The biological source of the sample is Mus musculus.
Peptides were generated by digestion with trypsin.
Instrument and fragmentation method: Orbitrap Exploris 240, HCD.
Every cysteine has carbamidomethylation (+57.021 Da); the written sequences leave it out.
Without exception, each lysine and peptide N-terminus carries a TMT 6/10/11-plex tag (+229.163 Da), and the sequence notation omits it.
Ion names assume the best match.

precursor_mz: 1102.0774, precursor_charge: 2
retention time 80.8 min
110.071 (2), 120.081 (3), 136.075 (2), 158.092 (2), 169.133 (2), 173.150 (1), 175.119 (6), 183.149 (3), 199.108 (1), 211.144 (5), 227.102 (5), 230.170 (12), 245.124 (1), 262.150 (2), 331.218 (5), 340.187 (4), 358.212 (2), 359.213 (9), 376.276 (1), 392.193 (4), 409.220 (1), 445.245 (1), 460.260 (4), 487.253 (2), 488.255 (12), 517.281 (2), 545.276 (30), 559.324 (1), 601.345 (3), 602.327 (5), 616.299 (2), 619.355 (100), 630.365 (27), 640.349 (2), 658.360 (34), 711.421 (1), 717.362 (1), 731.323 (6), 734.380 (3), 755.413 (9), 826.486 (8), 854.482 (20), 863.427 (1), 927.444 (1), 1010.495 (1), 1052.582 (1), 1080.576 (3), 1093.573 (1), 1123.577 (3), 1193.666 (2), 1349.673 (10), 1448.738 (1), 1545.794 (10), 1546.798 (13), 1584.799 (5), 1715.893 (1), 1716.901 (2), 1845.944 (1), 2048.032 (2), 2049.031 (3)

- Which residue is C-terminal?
  Arginine, symbol R.

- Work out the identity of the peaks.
  120.08,F immonium
158.09,y1-NH3
175.12,y1
183.15,internal-LP-CO
199.11,internal-PE-CO
211.14,internal-LP
227.10,internal-PE
230.17,intact tag
245.12,y2-NH3
262.15,y2
331.22,a1
340.19,internal-PEL
358.21,internal-PLF
359.21,b1
392.19,y3-NH3
409.22,y3
445.25,internal-PLFS
460.26,a2
487.25,internal-PELF
488.26,b2
517.28,a3
545.28,b3
601.35,y5-H2O
602.33,y5-NH3
616.30,internal-PELFE
619.36,y5
630.37,a4
640.35,b4-H2O
658.36,b4
717.36,y6-NH3
731.32,internal-PELFED
734.38,y6
755.41,b5
826.49,a6
854.48,b6
863.43,y7
1010.50,y8
1052.58,a8
1080.58,b8
1093.57,precursor-NH3^2+
1123.58,y9
1193.67,b9
1349.67,y11
1448.74,y12
1545.79,y13
1546.80,y13 M+1
1584.80,b12
1715.89,y15
1716.90,y15 M+1

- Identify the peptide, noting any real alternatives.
  EEGLPVPELFEDPLFSR
Estimated confidence: confident, 99%